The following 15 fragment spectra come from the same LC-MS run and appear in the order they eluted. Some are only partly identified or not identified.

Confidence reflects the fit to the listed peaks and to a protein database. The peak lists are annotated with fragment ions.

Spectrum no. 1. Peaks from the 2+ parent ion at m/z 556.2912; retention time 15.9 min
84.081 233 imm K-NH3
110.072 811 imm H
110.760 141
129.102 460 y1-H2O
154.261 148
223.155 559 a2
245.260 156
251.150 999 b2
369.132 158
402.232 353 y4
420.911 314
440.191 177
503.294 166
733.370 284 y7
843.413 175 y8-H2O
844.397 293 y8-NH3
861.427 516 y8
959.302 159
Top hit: HLQTETPSAK, fairly confident
Matched intensity: 77% | Bond coverage: 3 of 9

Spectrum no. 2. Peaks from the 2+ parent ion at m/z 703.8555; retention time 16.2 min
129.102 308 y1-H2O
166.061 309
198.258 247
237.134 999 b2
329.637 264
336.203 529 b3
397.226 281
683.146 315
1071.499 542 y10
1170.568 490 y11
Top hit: VHVSGHGSQEELK, tentative

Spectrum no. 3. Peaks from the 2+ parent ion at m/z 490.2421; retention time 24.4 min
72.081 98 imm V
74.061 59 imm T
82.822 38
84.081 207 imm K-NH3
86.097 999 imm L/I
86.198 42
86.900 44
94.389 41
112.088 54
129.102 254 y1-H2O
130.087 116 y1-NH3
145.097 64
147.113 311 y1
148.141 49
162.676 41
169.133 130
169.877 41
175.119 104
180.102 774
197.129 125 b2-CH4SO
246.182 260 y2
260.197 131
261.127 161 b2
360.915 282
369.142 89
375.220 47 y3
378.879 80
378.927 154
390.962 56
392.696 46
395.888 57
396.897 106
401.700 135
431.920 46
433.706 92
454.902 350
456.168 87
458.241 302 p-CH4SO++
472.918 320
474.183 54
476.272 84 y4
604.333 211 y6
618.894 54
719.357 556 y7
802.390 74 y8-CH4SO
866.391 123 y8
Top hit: LM[+15.9949]DGATEVK, confident
Matched intensity: 53% | Bond coverage: 7 of 8

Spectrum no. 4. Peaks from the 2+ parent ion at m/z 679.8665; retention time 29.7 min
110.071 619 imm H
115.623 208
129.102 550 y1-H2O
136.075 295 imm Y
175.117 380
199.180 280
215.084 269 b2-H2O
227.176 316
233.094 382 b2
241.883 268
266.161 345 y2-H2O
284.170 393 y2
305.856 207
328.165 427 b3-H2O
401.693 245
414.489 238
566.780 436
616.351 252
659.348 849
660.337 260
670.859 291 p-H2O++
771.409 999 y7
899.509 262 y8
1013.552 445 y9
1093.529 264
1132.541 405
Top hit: MTINKGPVAYHK, fairly confident
Matched intensity: 53% | Bond coverage: 5 of 11

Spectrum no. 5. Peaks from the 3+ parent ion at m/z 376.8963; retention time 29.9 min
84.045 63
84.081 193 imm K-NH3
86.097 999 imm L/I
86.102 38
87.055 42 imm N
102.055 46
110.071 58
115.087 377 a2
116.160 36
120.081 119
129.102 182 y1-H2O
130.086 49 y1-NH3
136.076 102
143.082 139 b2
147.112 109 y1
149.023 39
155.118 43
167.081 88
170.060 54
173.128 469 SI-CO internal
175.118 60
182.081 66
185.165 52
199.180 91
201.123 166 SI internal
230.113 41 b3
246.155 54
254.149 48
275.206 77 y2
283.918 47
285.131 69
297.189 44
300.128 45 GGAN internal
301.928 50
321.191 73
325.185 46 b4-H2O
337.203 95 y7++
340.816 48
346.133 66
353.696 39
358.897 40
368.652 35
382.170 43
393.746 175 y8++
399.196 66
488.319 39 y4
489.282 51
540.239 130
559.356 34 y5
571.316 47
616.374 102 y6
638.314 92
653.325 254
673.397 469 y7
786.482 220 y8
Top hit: AASIIGGANVKK, confident
Matched intensity: 64% | Bond coverage: 9 of 11

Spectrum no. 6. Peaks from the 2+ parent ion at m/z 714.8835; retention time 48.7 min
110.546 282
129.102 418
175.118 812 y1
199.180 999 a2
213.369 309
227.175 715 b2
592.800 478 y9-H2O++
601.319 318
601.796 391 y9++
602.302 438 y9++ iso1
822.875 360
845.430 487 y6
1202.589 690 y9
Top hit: LLEDLQNYKHR, fairly confident
Matched intensity: 75% | Bond coverage: 3 of 10

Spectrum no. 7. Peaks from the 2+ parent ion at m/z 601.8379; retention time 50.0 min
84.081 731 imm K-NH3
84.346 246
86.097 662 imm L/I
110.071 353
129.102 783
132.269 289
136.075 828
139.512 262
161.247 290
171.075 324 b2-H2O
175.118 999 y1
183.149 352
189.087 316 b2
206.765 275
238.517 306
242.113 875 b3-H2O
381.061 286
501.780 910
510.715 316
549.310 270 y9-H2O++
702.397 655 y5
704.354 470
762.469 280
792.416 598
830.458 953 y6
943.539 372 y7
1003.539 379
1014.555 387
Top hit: STAIQNWVKR, confident
Matched intensity: 45% | Bond coverage: 5 of 9

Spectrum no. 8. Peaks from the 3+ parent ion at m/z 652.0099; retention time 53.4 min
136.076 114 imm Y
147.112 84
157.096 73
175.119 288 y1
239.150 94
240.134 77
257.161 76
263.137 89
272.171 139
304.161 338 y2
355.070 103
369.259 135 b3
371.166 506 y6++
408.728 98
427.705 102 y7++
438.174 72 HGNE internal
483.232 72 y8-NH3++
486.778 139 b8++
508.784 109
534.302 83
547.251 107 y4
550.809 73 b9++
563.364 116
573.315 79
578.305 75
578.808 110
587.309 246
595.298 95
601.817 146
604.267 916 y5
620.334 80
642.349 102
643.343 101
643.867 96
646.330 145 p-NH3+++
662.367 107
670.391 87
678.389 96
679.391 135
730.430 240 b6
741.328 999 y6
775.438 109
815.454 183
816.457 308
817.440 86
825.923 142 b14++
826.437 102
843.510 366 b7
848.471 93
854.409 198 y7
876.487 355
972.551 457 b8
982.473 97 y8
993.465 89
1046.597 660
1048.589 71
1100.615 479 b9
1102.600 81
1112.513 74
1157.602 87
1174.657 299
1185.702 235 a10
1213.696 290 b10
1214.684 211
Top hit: VLRPYTLEQIHGNEER, confident
Matched intensity: 54% | Bond coverage: 10 of 15

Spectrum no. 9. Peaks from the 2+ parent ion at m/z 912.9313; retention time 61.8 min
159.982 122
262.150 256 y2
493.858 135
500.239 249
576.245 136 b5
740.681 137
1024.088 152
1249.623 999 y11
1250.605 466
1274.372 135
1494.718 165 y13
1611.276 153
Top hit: DKSNMPLVNAQSYDSR, tentative

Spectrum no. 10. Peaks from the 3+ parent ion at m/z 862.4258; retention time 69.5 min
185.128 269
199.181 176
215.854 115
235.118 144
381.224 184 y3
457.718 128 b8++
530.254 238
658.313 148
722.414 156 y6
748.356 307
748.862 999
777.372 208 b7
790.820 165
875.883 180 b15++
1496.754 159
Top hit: RGMMTTVHSYTNDQQILDLPHK, tentative

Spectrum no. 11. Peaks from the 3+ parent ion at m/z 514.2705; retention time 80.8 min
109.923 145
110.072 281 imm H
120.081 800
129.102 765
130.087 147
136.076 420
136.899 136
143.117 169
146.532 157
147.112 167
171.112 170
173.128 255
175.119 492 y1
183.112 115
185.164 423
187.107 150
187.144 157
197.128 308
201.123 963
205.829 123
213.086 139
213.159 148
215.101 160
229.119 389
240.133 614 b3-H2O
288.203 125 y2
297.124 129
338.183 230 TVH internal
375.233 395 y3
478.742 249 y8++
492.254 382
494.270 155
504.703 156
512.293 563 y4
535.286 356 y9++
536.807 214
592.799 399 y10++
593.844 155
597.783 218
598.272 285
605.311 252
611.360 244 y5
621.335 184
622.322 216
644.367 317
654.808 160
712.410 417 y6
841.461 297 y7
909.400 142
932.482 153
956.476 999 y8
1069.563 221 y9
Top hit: GSIVDIDETVHSIR, confident
Matched intensity: 38% | Bond coverage: 10 of 13

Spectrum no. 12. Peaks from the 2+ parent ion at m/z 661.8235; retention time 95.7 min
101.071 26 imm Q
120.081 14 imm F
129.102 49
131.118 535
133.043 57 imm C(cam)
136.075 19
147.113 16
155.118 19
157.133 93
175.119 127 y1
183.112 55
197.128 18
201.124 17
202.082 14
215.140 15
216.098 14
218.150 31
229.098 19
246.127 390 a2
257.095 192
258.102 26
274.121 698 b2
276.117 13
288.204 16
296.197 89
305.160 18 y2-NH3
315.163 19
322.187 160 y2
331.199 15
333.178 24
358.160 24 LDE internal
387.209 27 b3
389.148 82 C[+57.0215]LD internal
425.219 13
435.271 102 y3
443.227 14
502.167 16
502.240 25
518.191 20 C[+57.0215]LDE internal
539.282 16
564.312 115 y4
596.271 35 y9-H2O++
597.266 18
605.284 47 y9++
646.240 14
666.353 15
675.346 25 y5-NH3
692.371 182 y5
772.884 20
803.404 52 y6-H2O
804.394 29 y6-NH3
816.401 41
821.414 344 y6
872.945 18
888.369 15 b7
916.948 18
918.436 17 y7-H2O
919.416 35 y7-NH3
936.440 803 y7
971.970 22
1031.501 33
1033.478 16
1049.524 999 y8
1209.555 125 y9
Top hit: LC[+57.0215]LDEQEIFR, confident
Matched intensity: 74% | Bond coverage: 9 of 9

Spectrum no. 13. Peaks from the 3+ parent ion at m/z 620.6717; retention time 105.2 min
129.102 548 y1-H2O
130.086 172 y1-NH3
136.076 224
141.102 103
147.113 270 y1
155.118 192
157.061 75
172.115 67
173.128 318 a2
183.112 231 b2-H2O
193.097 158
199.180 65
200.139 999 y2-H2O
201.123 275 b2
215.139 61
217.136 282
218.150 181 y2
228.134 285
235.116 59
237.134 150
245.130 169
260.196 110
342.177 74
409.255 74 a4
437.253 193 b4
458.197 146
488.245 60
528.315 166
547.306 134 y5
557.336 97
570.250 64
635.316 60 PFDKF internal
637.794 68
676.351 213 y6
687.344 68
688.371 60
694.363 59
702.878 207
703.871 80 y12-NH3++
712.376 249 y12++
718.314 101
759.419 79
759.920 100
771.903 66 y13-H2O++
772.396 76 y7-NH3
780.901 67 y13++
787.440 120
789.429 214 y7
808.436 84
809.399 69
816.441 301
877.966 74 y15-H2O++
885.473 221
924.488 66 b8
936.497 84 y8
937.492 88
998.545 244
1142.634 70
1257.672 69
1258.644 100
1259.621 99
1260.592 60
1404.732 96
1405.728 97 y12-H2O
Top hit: SLVHPFDKFLETVEAK, fairly confident
Matched intensity: 49% | Bond coverage: 9 of 15

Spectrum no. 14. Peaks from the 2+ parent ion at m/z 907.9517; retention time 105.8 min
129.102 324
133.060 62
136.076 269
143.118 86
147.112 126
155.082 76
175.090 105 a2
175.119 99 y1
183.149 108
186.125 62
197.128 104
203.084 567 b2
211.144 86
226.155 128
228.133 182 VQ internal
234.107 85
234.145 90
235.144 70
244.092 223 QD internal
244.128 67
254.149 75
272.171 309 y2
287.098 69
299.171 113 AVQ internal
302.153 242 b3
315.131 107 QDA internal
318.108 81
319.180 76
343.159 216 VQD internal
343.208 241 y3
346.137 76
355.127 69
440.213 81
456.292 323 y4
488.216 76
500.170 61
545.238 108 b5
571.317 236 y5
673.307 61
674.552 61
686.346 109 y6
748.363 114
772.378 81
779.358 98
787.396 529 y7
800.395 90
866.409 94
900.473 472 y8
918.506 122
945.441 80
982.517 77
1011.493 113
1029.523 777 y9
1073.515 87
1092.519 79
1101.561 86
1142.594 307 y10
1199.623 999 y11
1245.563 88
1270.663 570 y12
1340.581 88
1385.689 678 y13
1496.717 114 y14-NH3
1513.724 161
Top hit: MAVQDAGLEITDDIAPR, confident
Matched intensity: 66% | Bond coverage: 15 of 16

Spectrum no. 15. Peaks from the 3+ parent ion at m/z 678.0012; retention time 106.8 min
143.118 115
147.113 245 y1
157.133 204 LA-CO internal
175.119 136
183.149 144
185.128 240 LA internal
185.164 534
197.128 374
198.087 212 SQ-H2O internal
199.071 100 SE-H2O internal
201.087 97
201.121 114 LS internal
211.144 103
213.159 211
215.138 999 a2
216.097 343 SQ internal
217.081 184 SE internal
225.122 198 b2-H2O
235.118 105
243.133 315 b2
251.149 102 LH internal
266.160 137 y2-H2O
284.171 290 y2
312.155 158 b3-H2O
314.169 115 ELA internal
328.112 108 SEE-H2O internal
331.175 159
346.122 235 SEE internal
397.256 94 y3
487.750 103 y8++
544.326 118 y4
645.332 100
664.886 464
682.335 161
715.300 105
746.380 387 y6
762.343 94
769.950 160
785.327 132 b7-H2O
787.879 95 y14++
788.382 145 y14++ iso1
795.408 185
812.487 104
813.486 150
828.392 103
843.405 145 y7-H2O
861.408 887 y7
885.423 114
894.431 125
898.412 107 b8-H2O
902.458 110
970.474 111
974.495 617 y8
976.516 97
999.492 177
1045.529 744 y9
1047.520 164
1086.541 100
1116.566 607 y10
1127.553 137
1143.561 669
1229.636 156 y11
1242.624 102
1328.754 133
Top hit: ELSQSEELAALDSDFLHK, confident
Matched intensity: 60% | Bond coverage: 12 of 17

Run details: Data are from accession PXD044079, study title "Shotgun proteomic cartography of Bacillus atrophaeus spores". Source species: Bacillus atrophaeus ATCC 9372. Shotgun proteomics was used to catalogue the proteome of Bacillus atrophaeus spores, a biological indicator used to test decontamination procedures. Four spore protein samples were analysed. Sample details: strain: ATCC 9372; material: spores; extract: SDS-PAGE single band, trypsin digest. The peptides result from digestion with trypsin. Instrument of acquisition: Q Exactive HF.